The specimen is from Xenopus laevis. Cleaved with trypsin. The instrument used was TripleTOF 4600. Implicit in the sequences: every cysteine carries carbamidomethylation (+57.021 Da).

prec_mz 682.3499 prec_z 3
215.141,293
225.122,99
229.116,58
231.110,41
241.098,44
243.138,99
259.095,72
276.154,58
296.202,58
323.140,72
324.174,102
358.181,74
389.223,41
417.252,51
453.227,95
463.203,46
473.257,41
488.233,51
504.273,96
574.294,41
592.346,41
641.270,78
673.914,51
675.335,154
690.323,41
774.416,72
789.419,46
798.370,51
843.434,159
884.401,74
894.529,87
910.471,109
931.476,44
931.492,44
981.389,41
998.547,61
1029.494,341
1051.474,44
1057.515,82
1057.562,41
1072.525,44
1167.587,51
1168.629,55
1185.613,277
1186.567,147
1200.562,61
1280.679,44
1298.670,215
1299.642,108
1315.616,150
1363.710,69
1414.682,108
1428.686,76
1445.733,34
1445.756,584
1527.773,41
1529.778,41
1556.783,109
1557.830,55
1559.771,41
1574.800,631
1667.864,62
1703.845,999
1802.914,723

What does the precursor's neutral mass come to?
From (m/z − 1.00728) × 3 we get 2044.028 Da.

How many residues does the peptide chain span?
Residues: 18.

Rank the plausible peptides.
ELVEEFLRPGGQGEDLEK - very strong

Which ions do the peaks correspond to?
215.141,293 [a(2)]
225.122,99 [b(2)-H2O]
229.116,58 [n/a]
231.110,41 [n/a]
241.098,44 [n/a]
243.138,99 [b(2)]
259.095,72 [internal-EE]
276.154,58 [y(2)]
296.202,58 [n/a]
323.140,72 [n/a]
324.174,102 [n/a]
358.181,74 [n/a]
389.223,41 [n/a]
417.252,51 [n/a]
453.227,95 [b(4)-H2O]
463.203,46 [n/a]
473.257,41 [n/a]
488.233,51 [n/a]
504.273,96 [y(4)]
574.294,41 [n/a]
592.346,41 [n/a]
641.270,78 [n/a]
673.914,51 [n/a]
675.335,154 [n/a]
690.323,41 [y(6)]
774.416,72 [n/a]
789.419,46 [n/a]
798.370,51 [n/a]
843.434,159 [y(15)-H2O^2+]
884.401,74 [n/a]
894.529,87 [n/a]
910.471,109 [n/a]
931.476,44 [n/a]
931.492,44 [n/a]
981.389,41 [n/a]
998.547,61 [b(8)-H2O]
1029.494,341 [y(10)]
1051.474,44 [n/a]
1057.515,82 [n/a]
1057.562,41 [n/a]
1072.525,44 [n/a]
1167.587,51 [y(11)-H2O]
1168.629,55 [n/a]
1185.613,277 [y(11)]
1186.567,147 [n/a]
1200.562,61 [n/a]
1280.679,44 [y(12)-H2O]
1298.670,215 [y(12)]
1299.642,108 [n/a]
1315.616,150 [n/a]
1363.710,69 [n/a]
1414.682,108 [n/a]
1428.686,76 [n/a]
1445.733,34 [y(13)]
1445.756,584 [n/a]
1527.773,41 [n/a]
1529.778,41 [n/a]
1556.783,109 [y(14)-H2O]
1557.830,55 [n/a]
1559.771,41 [n/a]
1574.800,631 [y(14)]
1667.864,62 [n/a]
1703.845,999 [y(15)]
1802.914,723 [y(16)]